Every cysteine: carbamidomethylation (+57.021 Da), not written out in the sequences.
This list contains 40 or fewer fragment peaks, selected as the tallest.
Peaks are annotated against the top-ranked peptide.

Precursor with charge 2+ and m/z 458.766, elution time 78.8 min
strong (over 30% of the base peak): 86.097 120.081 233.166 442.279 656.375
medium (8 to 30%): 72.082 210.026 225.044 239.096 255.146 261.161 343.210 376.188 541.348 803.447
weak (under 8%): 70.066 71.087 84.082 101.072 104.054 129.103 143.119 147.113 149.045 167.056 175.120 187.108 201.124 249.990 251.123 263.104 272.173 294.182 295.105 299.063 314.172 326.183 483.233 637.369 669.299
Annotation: [(70.07, "Imm-P"), (72.08, "Imm-V"), (86.10, "Imm-L/I"), (120.08, "Imm-F"), (175.12, "y1"), (233.17, "a2"), (255.15, "y2-NH3"), (261.16, "b2"), (263.10, "internal FD"), (272.17, "y2"), (314.17, "internal DVV"), (326.18, "y3-NH3"), (343.21, "y3"), (376.19, "b3"), (442.28, "y4"), (541.35, "y5"), (656.38, "y6"), (803.45, "y7")]
Assignment: LFDVVAPR
Conf.: firm, 99%
Formula: C43H69N11O11 | Theoretical neutral mass: 915.5178 Da | Intensity explained: 79% | Backbone bonds with an ion: 7 of 7 | Observed mass: 915.517 Da

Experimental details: Digestion enzyme: trypsin. Source instrument: Q Exactive.